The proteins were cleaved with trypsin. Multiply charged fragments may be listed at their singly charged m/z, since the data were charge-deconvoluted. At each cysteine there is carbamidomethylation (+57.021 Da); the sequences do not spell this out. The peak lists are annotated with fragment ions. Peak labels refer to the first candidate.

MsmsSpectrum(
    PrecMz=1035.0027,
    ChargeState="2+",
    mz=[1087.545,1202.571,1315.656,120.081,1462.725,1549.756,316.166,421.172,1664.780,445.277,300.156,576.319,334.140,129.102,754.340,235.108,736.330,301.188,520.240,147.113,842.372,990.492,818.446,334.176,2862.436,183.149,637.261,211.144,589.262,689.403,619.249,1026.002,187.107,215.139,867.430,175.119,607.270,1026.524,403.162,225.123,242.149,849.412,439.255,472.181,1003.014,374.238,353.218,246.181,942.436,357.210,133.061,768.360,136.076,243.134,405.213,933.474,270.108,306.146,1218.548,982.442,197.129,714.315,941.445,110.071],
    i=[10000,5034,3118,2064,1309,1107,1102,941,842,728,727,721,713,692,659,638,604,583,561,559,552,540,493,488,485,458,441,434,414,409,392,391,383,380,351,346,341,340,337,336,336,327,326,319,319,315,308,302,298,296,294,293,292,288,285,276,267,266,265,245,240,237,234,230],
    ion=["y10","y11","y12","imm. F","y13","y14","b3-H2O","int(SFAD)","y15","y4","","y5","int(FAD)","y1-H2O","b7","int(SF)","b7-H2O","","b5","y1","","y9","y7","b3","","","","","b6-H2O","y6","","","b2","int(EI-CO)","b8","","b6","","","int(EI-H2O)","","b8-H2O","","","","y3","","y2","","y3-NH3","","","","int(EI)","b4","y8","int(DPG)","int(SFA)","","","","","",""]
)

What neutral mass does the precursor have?
(m/z − 1.00728) × 2 = 2067.991 Da.

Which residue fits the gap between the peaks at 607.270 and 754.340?
The difference is 147.070, which corresponds to phenylalanine (F), residue mass 147.068.

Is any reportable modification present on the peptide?
None to report.

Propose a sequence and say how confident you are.
VSFADSFIDPGDEIMAQVK (confidence 99%)